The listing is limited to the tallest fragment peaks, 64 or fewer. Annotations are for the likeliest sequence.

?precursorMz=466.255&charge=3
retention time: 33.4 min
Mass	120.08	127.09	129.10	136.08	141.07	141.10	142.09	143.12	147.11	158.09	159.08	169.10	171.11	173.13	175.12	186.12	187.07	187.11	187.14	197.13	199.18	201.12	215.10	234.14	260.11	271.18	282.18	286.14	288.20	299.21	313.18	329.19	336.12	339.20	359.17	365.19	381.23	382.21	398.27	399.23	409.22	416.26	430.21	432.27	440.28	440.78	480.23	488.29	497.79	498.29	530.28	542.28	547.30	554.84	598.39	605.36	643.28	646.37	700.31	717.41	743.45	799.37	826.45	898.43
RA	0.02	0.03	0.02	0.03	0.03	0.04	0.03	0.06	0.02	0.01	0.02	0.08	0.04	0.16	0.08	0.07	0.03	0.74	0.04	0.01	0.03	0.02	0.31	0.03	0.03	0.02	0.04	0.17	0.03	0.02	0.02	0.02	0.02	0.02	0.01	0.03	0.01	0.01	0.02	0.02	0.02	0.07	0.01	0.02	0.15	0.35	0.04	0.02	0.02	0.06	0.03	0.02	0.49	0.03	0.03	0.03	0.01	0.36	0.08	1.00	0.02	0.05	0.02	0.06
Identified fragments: 147.11 -> y_1, 234.14 -> y_2, 365.19 -> y_3, 643.28 -> y_5, 700.31 -> y_6, 799.37 -> y_7, 898.43 -> y_8, 542.28 -> y_9++, 201.12 -> b_2, 598.39 -> b_5, 129.10 -> y_1-H2O, 646.37 -> y_11-H2O++, 173.13 -> a_2, 136.08 -> immonium Y
Top candidate: SIIK(+57.02)VVGYDMSK
Conf.: fairly confident, 90%
Formula: C62H105N15O19S
Calculated monoisotopic mass: 1395.7432 Da
Bond coverage: 9 of 11
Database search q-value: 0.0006
Protein match: Sterol carrier protein 2 (Scp2, P32020)
Species: Mus musculus
Order not fixed by the main ion series: S1-I2, Y8-D9

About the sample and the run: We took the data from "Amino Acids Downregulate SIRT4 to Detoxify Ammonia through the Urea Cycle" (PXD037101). The sample comes from Mus musculus. Experimental condition: material: liver; extract: carbamyl-lysine peptide immunoenrichment. The proteins underwent trypsin digestion. MS/MS on Orbitrap Fusion Lumos, fragmentation by HCD.